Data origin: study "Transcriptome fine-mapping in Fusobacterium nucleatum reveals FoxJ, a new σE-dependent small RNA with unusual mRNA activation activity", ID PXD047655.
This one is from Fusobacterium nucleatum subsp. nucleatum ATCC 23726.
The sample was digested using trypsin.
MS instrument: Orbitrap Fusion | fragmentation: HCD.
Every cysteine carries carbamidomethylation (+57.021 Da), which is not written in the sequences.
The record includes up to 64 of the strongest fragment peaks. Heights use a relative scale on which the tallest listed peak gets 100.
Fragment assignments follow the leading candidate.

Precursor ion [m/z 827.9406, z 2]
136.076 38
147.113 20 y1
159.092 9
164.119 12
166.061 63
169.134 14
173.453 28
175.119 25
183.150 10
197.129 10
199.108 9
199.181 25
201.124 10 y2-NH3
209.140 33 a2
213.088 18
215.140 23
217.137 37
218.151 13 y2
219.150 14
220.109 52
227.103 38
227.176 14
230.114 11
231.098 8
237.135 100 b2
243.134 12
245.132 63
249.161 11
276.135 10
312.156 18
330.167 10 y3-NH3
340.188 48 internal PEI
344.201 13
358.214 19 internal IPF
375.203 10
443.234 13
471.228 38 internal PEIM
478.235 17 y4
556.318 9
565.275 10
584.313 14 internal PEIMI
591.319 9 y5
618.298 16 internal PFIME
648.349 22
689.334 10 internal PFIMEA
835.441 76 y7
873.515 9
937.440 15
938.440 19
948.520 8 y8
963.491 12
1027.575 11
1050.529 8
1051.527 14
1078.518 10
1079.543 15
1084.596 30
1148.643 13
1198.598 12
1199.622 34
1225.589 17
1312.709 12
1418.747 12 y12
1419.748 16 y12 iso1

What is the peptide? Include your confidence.
VHPEIMIPFIMEAK - confident

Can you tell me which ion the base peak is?
Peak at m/z 237.135, assigned b2: the first 2 residues (VH), charge 1+.